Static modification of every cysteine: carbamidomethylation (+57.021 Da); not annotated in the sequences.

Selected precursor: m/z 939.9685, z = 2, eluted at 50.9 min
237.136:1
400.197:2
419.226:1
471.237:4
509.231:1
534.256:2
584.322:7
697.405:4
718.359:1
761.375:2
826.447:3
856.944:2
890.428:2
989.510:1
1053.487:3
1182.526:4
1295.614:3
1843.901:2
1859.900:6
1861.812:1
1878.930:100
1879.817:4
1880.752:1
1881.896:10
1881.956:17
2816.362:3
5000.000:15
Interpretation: HVYAIIEYENIDSANK
How sure: 99%
Modifications: none
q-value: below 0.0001
Neutral mass: 1877.922 Da
Order taken from the database: H1-V2, N10-I11, S13-K16
Interpreted peaks: 237.136 is b2; 400.197 is b3; 419.226 is y4; 471.237 is b4; 534.256 is y5; 584.322 is b5; 697.405 is b6; 761.375 is y7; 826.447 is b7; 890.428 is y8; 989.510 is b8; 1053.487 is y9; 1182.526 is y10; 1295.614 is y11; 1878.930 is precursor

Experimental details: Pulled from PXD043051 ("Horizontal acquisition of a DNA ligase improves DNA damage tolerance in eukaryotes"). Sample: Adineta vaga. Sample details: material: whole animal soluble protein extract. Protein cleavage by trypsin. Recorded on timsTOF Pro.